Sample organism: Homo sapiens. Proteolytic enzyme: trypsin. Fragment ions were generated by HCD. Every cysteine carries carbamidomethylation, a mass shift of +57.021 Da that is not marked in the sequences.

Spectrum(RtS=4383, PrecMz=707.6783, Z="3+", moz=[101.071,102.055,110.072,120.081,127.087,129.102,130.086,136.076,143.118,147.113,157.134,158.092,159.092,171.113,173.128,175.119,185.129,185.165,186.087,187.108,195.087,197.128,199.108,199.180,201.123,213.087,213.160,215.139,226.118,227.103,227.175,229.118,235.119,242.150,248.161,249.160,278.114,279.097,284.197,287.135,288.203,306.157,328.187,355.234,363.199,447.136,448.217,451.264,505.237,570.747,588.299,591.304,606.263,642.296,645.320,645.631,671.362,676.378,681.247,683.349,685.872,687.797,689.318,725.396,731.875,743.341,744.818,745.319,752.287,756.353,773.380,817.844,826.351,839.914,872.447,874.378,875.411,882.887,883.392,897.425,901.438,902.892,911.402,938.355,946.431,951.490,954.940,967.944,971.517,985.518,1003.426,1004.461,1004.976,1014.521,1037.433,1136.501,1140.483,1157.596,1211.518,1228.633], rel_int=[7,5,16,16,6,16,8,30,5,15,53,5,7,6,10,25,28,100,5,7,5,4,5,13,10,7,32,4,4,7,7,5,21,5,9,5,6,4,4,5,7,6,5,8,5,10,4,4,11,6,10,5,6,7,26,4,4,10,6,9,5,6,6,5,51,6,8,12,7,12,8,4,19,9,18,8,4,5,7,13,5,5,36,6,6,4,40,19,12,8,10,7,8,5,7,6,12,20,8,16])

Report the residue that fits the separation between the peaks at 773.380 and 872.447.
The difference is 99.067, which corresponds to valine (V), residue mass 99.068.

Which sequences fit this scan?
LVDN[+0.9840]TDPHAWVVQGPGGETK, secure

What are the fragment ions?
147.113 → y1
248.161 → y2
588.299 → y6
645.320 → y7
773.380 → y8
872.447 → y9
971.517 → y10
1157.596 → y11
1228.633 → y12
683.349 → y13^2
731.875 → y14^2
839.914 → y16^2
897.425 → y17^2
954.940 → y18^2
213.160 → b2
328.187 → b3
129.102 → y1-H2O
130.086 → y1-NH3
946.431 → b9-H2O
185.165 → a2
306.157 → internal PHA
447.136 → internal DN[+0.9840]TD
591.304 → internal PHAWV
101.071 → immonium Q
102.055 → immonium E
110.072 → immonium H
159.092 → immonium W